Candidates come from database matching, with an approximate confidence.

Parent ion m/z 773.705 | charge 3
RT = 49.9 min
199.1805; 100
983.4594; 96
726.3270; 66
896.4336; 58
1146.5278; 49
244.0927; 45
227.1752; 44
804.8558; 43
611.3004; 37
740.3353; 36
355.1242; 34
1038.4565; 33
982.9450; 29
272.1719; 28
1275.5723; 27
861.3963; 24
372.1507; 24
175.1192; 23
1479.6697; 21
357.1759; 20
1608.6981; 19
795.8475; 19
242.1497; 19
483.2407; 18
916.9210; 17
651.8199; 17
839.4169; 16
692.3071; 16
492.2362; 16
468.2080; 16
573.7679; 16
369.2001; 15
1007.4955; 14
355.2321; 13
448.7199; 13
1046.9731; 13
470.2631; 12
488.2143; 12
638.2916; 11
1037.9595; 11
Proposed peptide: LLQDQIEGFEYSGIDQNGHR (99%)
PTMs: none
Elemental formula: C100H151N29O35
Backbone bonds with an ion: 16 of 19
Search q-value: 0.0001
Identified fragments: 175.1192 y1; 199.1805 a2; 227.1752 b2; 242.1497 int(LQ); 244.0927 int(QD); 355.2321 b3; 357.1759 int(LQD); 369.2001 y3; 372.1507 int(QDQ); 448.7199 y8++; 470.2631 b4; 483.2407 y4; 492.2362 y9++; 573.7679 y10++; 611.3004 y5; 638.2916 y11++; 726.3270 y6; 740.3353 y13++; 795.8475 y14-H2O++; 804.8558 y14++; 839.4169 y7; 861.3963 y15++; 896.4336 y8; 916.9210 y16-NH3++; 982.9450 y17++; 983.4594 y9; 1037.9595 y18-H2O++; 1038.4565 y18-NH3++; 1046.9731 y18++; 1146.5278 y10; 1275.5723 y11; 1479.6697 y13; 1608.6981 y14

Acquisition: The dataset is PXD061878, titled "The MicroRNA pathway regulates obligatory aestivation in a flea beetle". Derived from Psylliodes chrysocephalus. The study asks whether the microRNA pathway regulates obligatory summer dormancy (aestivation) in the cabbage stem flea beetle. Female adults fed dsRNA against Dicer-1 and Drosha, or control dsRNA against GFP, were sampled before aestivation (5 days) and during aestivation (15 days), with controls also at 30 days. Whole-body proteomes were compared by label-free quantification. Recorded for this sample: material: whole body, adult females (pool of 4). Cleavage enzyme: trypsin. The peptide ions were fragmented by HCD; the mass spectrometer was Q Exactive.